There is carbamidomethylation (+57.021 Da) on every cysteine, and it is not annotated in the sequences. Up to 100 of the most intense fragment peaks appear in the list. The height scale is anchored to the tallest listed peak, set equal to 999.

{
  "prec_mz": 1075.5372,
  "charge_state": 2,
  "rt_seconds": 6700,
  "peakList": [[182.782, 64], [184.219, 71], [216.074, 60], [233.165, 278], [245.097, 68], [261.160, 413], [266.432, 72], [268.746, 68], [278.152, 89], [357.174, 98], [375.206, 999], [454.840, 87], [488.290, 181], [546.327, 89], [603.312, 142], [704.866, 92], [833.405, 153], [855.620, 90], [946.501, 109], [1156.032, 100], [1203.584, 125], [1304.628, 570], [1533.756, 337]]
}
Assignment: LFLNETQTQEITEDIPMK - near certain
Modified residues: none
Molecular formula: C94H152N22O33S
Error: -0.7 ppm
Explained intensity: 80%
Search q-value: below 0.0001
Protein: Isoleucine--tRNA ligase, cytoplasmic (Iars1, Q8BU30)
Measured neutral mass: 2149.060 Da
Residues the ladder does not order: L1-F2, L3-N4, T6-Q7, Q9-E10, T12-E13, D14-I15, M17-K18
Ions assigned:
- y2 +MK, 278.152
- y3 +P, 375.206
- y5 +DI, 603.312
- y7 +TE, 833.405
- y8 +I, 946.501
- y10 +QE, 1203.584
- y11 +T, 1304.628
- y13 +TQ, 1533.756
- b2 +LF, 261.160
- b4 +LN, 488.290
- a2, 233.165
- int(LNE), 357.174

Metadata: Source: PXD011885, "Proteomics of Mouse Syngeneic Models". Species: Mus musculus. The sample: strain: EMT6; tumor type: breast cancer; extract: membrane-enriched fraction. The proteins were cleaved with trypsin. Fragmentation: HCD; instrument: Q Exactive.